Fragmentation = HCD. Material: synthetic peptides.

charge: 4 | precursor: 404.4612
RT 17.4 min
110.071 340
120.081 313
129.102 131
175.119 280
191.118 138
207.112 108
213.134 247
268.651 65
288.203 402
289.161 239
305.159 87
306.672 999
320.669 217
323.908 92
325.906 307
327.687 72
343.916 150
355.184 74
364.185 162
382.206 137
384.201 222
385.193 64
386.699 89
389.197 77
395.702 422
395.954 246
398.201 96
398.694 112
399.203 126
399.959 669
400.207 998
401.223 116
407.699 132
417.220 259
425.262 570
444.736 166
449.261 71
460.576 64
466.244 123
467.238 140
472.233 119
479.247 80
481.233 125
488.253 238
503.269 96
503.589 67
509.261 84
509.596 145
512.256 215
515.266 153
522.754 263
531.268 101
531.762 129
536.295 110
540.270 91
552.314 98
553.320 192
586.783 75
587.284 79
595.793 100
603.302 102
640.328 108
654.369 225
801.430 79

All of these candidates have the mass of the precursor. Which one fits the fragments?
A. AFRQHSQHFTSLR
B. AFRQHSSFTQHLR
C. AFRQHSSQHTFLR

Option B, AFRQHSSFTQHLR. Counting the matched b and y ions gives 10 for A, 21 for B and 14 for C.

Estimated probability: 99%
Ion assignments:
mz,ion
110.071,immonium H
120.081,immonium F
175.119,y1
191.118,a2
213.134,y3^2
268.651,y4-NH3^2
288.203,y2
320.669,b5^2
327.687,y5^2
355.184,b6-H2O^2
364.185,b6^2
386.699,y12^4
398.694,b7-H2O^2
399.959,precursor-H2O^4
400.207,precursor-NH3^4
401.223,y6^2
407.699,b7^2
425.262,y3
444.736,y7^2
466.244,y11^3
472.233,b8-H2O^2
479.247,y8-H2O^2
481.233,b8^2
488.253,y8^2
503.269,b4
509.261,internal RQHS
515.266,y12^3
522.754,b9-H2O^2
531.762,b9^2
536.295,y4-NH3
553.320,y4
586.783,b10-H2O^2
587.284,b10-H2O^2 13C
595.793,b10^2
640.328,b5
654.369,y5
801.430,y6